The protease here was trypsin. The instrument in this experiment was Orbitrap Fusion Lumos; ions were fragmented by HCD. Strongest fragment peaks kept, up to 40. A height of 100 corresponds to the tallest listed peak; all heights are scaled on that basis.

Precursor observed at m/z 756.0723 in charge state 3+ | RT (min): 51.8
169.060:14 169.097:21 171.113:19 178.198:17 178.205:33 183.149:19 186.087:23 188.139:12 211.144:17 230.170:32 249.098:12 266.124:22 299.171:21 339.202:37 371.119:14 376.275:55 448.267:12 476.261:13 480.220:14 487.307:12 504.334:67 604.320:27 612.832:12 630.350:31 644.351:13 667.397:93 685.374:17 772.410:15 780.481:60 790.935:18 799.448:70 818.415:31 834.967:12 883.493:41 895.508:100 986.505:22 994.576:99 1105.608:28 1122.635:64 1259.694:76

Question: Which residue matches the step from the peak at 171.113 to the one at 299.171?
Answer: Between the peaks lies a gap of 128.058, matching glutamine (Q), for which the residue mass is 128.059.

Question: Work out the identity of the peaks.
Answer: 376.275 -> y1, 504.334 -> y2, 667.397 -> y3, 780.481 -> y4, 895.508 -> y5, 994.576 -> y6, 1122.635 -> y7, 1259.694 -> y8, 630.350 -> y8(2+), 799.448 -> y11(2+), 834.967 -> y12(2+), 883.493 -> y13(2+), 171.113 -> b2, 299.171 -> b3, 487.307 -> y2-NH3, 1105.608 -> y7-NH3, 685.374 -> y9-H2O(2+), 790.935 -> y11-NH3(2+), 169.097 -> internal PA, 183.149 -> internal PL-CO, 186.087 -> internal GQ, 211.144 -> internal PL, 266.124 -> internal QH, 339.202 -> internal PLQ, 476.261 -> internal PLQH, 480.220 -> internal HQVD, 604.320 -> internal PLQHQ, 644.351 -> internal PAPLQH, 230.170 -> tag ion

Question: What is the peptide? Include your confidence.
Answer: LGQSDPAPLQHQVDIYQK[+229.1629] (99%)

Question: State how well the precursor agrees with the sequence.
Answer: Against the calculated m/z of 756.0725, the error is -0.2 ppm.

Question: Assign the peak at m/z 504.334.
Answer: The peak at m/z 504.334 is y2: the last 2 residues (QK), charge 1+.

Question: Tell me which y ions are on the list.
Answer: y1, y2, y3, y4, y5, y6, y7, y8, y11, y12 and y13.

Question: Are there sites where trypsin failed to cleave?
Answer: No missed sites.